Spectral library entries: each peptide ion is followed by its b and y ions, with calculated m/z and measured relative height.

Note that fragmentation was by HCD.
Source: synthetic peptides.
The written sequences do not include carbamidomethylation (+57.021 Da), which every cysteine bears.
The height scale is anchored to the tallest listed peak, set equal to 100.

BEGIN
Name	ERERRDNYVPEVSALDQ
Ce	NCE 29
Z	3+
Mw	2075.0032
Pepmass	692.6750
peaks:
(147.08,63) (y(1))
(262.10,84) (y(2))
(286.15,3) (b(2))
(364.20,2) (b(5)(2+))
(375.19,10) (y(3))
(415.19,3) (b(3))
(421.71,7) (b(6)(2+))
(446.22,4) (y(4))
(478.74,2) (b(7)(2+))
(533.26,3) (y(5))
(560.27,6) (b(8)(2+))
(571.29,2) (b(4))
(609.80,33) (b(9)(2+))
(632.33,2) (y(6))
(658.33,3) (b(10)(2+))
(722.85,49) (b(11)(2+))
(727.40,3) (b(5))
(772.38,30) (b(12)(2+))
(815.90,13) (b(13)(2+))
(831.42,2) (y(14)(2+))
(842.42,23) (b(6))
(851.42,100) (b(14)(2+))
(858.42,6) (y(8))
(907.96,55) (b(15)(2+))
(956.47,13) (b(7))
(965.47,53) (b(16)(2+))
END

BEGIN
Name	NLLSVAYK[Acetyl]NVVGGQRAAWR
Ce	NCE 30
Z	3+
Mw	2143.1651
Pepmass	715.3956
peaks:
(175.12,3) (y(1))
(228.13,28) (b(2))
(341.22,19) (b(3))
(428.25,4) (b(4))
(451.24,4) (y(8)(2+))
(500.78,2) (y(9)(2+))
(607.33,7) (y(11)(2+))
(692.38,12) (y(12)(2+))
(773.92,31) (y(13)(2+))
(809.43,62) (y(14)(2+))
(858.97,29) (y(15)(2+))
(902.48,100) (y(16)(2+))
(959.03,72) (y(17)(2+))
END

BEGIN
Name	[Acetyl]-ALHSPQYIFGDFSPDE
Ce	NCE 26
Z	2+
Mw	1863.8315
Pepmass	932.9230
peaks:
(263.09,6) (y(2))
(360.14,100) (y(3))
(364.20,3) (b(3))
(447.17,32) (y(4))
(451.23,8) (b(4))
(476.75,1) (b(8)(2+))
(550.28,1) (b(9)(2+))
(594.24,3) (y(5))
(676.34,5) (b(6))
(753.36,1) (b(13)(2+))
(766.29,8) (y(7))
(839.40,10) (b(7))
(913.36,15) (y(8))
(952.49,28) (b(8))
(1026.44,2) (y(9))
(1099.56,15) (b(9))
(1156.58,3) (b(10))
(1189.50,1) (y(10))
(1271.61,8) (b(11))
(1418.67,14) (b(12))
(1505.71,21) (b(13))
END

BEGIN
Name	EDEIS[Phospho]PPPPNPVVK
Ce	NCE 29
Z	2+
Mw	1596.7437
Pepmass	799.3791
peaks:
(147.11,17) (y(1))
(245.08,19) (b(2))
(246.18,9) (y(2))
(374.12,25) (b(3))
(442.30,21) (y(4))
(472.78,16) (y(9)(2+))
(653.40,15) (y(6))
(847.50,100) (y(8))
(944.56,85) (y(9))
END

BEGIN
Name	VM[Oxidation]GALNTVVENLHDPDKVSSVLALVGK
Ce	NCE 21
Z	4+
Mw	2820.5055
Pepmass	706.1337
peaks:
(247.11,20) (b(2))
(656.90,20) (y(13)(2+))
(755.37,20) (b(14)(2+))
(859.14,100) (y(25)(3+))
END